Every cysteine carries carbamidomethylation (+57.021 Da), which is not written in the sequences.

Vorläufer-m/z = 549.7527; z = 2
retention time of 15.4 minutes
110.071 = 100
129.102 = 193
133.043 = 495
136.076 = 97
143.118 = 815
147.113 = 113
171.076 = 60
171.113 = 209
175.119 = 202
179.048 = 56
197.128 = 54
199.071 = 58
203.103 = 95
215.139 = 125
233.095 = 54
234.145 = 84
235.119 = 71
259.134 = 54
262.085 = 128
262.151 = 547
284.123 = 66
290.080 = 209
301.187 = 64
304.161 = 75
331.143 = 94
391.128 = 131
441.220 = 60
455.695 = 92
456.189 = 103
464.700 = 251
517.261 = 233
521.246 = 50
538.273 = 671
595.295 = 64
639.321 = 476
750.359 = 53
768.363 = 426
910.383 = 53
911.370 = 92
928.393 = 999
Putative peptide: AVCETPHER
ID confidence: 99%
Backbone bonds with an ion: 7 of 8 | Protein match: NADH dehydrogenase [ubiquinone] 1 alpha subcomplex subunit 5 (NDUFA5, P23935) | Organism: Bos taurus | Measured neutral mass: 1097.491 Da | Cleavage: one end was not made by the enzyme
Fragment annotation: 110.071 = immonium H, 133.043 = immonium C(cam), 143.118 = a2, 171.113 = b2, 175.119 = y1, 235.119 = internal PH, 262.085 = internal CE-CO, 290.080 = internal CE, 304.161 = y2, 331.143 = b3, 391.128 = internal CET, 441.220 = y3, 455.695 = y7-H2O²⁺, 456.189 = y7-NH3²⁺, 464.700 = y7²⁺, 521.246 = y4-NH3, 538.273 = y4, 639.321 = y5, 750.359 = y6-H2O, 768.363 = y6, 910.383 = y7-H2O, 911.370 = y7-NH3, 928.393 = y7

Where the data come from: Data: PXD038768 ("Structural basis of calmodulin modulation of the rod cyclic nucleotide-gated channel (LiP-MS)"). The sample analysed here came from Bos taurus. Conditions of this sample: material: rod outer segment membranes. Digestion protease: trypsin. Spectra were recorded on Orbitrap Exploris 480 using HCD fragmentation.